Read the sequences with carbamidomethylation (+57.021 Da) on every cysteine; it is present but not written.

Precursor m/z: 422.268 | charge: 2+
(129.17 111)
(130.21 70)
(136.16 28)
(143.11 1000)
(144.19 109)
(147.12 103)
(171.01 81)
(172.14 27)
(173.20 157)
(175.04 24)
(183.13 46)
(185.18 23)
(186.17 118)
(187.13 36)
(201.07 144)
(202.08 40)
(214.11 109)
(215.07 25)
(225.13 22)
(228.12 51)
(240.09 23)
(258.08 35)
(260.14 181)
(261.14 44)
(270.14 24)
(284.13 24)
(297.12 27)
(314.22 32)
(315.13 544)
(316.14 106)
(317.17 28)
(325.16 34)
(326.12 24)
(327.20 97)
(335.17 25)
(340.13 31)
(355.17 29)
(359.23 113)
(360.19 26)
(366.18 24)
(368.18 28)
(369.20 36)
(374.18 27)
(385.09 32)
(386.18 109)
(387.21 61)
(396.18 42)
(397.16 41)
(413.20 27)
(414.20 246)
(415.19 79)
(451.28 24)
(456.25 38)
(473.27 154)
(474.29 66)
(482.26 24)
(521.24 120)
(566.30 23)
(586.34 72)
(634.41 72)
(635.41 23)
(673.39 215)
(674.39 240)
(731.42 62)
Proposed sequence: GISINVLK
Assignment confidence: secure
Calculated monoisotopic mass: 842.5226 Da
Intensity explained: 42%
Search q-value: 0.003
Source protein: Glycosyl transferase, family 9 (Tery_0610, Q118M0)
Precursor neutral mass: 842.521 Da
Residues the ladder does not order: G1-I2
Interpreted peaks: a2 at 143.11, y1 at 147.12, b2 at 171.01, b3-H2O at 240.09, b3 at 258.08, y2 at 260.14, y3 at 359.23, y3 iso1 at 360.19, precursor-NH3^2+ at 414.20, y4-NH3 at 456.25, y4 at 473.27, y4 iso1 at 474.29, b6-H2O at 566.30, y5 at 586.34, y6 at 673.39

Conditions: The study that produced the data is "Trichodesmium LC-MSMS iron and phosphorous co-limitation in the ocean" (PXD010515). The sample is from Trichodesmium erythraeum IMS101. The sample was digested using trypsin. Acquisition instrument: Orbitrap Fusion. Fragment m/z values are accurate only to about 0.5.